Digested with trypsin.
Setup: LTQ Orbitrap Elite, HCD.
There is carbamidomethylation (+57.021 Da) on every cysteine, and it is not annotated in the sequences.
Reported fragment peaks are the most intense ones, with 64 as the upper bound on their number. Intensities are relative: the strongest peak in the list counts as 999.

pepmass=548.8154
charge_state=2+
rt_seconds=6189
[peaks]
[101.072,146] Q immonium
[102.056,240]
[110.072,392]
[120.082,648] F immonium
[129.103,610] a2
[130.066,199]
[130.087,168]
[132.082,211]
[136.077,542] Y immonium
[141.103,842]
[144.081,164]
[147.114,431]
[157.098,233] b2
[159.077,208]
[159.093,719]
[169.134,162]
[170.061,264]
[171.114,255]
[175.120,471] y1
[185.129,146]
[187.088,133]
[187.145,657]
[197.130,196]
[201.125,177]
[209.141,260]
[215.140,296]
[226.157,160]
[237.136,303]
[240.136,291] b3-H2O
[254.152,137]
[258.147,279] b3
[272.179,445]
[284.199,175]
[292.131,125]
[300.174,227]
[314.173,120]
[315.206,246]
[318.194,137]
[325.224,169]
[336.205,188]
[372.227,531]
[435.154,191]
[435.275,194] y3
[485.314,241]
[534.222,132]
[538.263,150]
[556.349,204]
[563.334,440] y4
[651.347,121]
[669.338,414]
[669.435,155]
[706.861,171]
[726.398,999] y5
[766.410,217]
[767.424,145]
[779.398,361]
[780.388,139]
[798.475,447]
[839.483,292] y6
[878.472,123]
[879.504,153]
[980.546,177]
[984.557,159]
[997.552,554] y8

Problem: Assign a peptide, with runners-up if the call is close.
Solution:
- VGTLYQFLR: 0.99

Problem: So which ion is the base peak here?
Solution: m/z 726.398 is labelled y5, which refers to the last 5 residues (YQFLR), charge 1+.

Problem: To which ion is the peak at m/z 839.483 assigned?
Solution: The annotation at m/z 839.483 is y6, which stands for the last 6 residues (LYQFLR), charge 1+.

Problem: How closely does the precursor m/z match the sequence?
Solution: Computed m/z 548.8111, giving +7.8 ppm error.